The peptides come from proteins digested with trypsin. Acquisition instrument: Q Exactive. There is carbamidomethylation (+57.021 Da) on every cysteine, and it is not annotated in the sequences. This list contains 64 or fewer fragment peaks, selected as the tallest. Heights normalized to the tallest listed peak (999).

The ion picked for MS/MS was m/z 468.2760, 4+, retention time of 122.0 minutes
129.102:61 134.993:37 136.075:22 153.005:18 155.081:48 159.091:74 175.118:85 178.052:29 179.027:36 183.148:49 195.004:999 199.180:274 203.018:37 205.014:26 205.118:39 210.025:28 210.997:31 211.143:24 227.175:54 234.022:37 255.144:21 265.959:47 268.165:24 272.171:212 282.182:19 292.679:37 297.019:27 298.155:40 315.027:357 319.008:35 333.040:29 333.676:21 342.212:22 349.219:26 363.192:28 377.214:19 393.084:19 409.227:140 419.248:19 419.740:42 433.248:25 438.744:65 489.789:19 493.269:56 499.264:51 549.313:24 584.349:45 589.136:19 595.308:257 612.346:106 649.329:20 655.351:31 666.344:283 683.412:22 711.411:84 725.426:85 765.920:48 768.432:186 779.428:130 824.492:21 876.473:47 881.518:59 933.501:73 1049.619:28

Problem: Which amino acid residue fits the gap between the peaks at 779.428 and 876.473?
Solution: It works out to 97.045, which fits proline (P) (residue mass 97.053).

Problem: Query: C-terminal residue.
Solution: Arginine, R.

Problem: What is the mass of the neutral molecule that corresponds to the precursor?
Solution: It is 1869.075 Da, since (m/z − 1.00728) × 4 gives that value.

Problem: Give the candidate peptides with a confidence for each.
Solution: LLINRDLVGPLAWHPR 0.99

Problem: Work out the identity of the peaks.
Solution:
159.091,Imm-W
175.118,y1
199.180,a2
205.118,y3^2
227.175,b2
255.144,y2-NH3
268.165,internal-GPL
272.171,y2
282.182,internal-PLA
298.155,y4^2
333.676,y5^2
409.227,y3
438.744,y7^2
499.264,internal-INRD
595.308,y4
666.344,y5
725.426,b6
765.920,y13^2
779.428,y6
876.473,y7
933.501,y8

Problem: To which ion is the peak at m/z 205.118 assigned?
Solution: m/z: 205.118 | Ion: y3^2 | Description: the last 3 residues (HPR), charge 2+

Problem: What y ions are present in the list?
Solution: y1, y2, y3, y4, y5, y6, y7, y8 and y13.

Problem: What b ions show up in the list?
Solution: b2 and b6.

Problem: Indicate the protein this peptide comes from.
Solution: NAD-dependent protein deacetylase sirtuin-3, mitochondrial (SIRT3, Q9NTG7, Homo sapiens), residues 341 to 356.